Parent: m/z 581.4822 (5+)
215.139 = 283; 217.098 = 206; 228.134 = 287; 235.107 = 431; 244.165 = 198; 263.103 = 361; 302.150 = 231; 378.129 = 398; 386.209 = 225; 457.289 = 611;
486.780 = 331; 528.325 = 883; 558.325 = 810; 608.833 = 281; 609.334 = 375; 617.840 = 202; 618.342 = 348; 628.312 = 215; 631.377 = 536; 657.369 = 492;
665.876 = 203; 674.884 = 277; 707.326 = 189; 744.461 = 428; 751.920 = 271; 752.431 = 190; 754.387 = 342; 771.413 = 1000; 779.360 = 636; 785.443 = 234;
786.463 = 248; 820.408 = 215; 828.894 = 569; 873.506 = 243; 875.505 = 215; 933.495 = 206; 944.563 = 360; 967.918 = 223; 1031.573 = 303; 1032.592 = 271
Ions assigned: 235.107 is a2, 244.165 is y2, 263.103 is b2, 378.129 is b3, 386.209 is y7(2+), 457.289 is y4, 528.325 is y5, 657.369 is y6, 754.387 is y7-NH3, 771.413 is y7, 967.918 is b16(2+)
ID: FDDPGVKDDMKHWSFEVVNEAGRPK
Confidence: fairly confident
Modified residues: none
Calculated monoisotopic mass: 2902.3708 Da
Mass error: +1.3 ppm
Explained intensity: 36%
Cleavages seen: 8 of 24
Protein's organism: Nematostella vectensis
Order taken from the database: F1-D2, P4-E16, G22-R23, P24-K25

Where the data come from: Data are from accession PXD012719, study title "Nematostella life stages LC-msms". The sample under study is from Nematostella vectensis. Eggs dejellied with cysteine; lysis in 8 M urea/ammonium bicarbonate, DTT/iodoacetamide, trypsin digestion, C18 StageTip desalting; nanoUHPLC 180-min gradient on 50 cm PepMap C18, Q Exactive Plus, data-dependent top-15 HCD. Protease: trypsin. Which fragmentation method? HCD.